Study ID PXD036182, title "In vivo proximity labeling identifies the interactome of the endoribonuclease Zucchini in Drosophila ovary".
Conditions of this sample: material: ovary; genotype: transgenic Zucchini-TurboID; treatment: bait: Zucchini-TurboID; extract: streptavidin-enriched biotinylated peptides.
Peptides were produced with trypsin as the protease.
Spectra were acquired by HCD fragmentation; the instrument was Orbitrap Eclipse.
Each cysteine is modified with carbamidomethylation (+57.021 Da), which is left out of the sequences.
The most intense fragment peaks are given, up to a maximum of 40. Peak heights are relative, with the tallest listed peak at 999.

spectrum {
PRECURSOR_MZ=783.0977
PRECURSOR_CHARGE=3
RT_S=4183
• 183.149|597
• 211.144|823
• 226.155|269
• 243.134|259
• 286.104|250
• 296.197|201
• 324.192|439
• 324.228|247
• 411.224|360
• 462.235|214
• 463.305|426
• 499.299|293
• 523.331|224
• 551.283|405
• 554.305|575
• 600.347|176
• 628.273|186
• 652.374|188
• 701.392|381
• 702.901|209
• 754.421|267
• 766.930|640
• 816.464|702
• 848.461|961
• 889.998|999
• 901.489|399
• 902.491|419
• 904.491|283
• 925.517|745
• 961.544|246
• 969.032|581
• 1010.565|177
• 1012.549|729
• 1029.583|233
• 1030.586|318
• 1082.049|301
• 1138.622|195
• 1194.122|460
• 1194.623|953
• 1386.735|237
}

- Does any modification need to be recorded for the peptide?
  Yes. Present: cyclisation to pyroglutamate on the N-terminus.

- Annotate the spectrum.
  y4 499.299, y5 600.347, y6 701.392, y7 848.461, y8 961.544, y11(2+) 652.374, y12(2+) 702.901, y13(2+) 766.930, y14(2+) 816.464, y15(2+) 889.998, y16(2+) 925.517, y17(2+) 969.032, y18(2+) 1012.549, b3 324.192, b4 411.224, b13 1386.735, b6-H2O 551.283, a3 296.197

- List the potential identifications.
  {"(pyro)-QLVSSAFVQTSRVIFTTPNLR": "99%"}

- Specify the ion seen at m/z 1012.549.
  That peak, m/z 1012.549, is y18(2+): the last 18 residues (SSAFVQTSRVIFTTPNLR), charge 2+.

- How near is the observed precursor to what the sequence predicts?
  That is an error of +0.7 ppm, since the calculated m/z is 783.0971.